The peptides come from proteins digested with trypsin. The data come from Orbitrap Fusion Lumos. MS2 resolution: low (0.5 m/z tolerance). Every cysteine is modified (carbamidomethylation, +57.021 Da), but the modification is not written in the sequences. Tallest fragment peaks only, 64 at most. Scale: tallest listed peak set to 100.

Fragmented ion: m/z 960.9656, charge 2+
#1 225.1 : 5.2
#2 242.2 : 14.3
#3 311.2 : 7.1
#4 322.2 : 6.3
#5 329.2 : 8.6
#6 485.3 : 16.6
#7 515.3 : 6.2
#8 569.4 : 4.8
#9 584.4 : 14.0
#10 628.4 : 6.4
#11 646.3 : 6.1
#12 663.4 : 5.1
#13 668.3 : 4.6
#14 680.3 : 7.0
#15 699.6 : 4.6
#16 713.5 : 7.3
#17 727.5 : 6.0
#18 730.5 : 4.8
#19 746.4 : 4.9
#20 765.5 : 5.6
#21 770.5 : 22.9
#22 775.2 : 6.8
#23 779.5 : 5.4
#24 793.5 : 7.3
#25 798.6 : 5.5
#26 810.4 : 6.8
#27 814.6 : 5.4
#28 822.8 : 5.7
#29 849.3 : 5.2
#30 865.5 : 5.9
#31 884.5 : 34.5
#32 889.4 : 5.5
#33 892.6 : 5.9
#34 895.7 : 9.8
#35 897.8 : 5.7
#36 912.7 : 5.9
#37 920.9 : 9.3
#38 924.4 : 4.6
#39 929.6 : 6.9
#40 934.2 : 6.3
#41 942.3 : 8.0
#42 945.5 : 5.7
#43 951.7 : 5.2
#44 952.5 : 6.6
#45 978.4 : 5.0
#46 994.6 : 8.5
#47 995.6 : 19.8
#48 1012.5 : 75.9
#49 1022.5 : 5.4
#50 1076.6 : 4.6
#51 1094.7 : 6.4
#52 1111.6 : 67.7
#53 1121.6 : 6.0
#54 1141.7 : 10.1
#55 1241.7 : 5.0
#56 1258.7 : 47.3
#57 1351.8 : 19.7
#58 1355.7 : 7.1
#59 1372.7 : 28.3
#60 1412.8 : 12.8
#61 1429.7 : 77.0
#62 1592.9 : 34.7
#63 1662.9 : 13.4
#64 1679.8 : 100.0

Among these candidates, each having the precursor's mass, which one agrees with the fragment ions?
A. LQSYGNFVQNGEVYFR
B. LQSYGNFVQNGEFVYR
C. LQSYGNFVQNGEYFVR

Answer: A, LQSYGNFVQNGEVYFR.

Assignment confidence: 99%
Assigned peaks: y14 1679.8, y12 1429.7, y8 1012.5, y9 1111.6, y10 1258.7, y13 1592.9, y7 884.5, y11 1372.7, y6 770.5, y8-NH3 995.6, y3 485.3, b2 242.2, y4 584.4, y14-NH3 1662.9, y12-NH3 1412.8, y15-H2O 2+ 895.7, b3 329.2, y8-H2O 994.6, b7-NH3 793.5, y5 713.5, y11-NH3 1355.7, b3-H2O 311.2, b7 810.4, y9-NH3 1094.7, y2 322.2, b6-NH3 646.3, b8-NH3 892.6, b2-NH3 225.1, b6 663.4, y10-NH3 1241.7